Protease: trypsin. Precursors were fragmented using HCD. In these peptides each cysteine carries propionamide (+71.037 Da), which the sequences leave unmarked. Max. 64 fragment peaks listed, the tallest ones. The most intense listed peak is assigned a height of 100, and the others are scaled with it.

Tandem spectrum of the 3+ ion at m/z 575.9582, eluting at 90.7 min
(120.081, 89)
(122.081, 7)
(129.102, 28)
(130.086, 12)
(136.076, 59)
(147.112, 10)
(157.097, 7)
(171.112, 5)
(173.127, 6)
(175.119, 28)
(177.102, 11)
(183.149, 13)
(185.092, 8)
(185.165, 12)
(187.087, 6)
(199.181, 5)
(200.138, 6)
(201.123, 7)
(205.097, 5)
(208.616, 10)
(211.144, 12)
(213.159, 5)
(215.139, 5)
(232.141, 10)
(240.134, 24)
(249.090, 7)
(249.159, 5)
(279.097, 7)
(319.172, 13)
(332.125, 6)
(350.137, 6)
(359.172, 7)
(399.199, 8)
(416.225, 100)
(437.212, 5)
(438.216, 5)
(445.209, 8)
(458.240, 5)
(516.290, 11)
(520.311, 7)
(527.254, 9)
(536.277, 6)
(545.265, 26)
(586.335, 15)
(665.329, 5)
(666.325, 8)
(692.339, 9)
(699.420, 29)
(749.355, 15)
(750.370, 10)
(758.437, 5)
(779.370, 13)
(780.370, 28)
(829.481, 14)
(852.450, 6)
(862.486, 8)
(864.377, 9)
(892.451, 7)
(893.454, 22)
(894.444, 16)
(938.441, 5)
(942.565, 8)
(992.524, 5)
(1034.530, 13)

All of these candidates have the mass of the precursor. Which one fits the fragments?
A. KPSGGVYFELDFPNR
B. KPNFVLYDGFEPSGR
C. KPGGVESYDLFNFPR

B. The counts of b and y ions that match are 2 for A, 13 for B and 2 for C.

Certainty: 99%
Peak labels:
175.12: y1
232.14: y2
319.17: y3
416.23: y4
208.62: y4^2
545.27: y5
692.34: y6
749.36: y7
864.38: y8
586.34: b5
699.42: b6
862.49: b7
1034.53: b9
399.20: y4-NH3
527.25: y5-H2O
157.10: internal PS-CO
177.10: internal GF-CO
185.09: internal PS
185.17: internal VL-CO
205.10: internal GF
213.16: internal VL
279.10: internal YD
359.17: internal PNF
458.24: internal PNFV
120.08: imm(F)
136.08: imm(Y)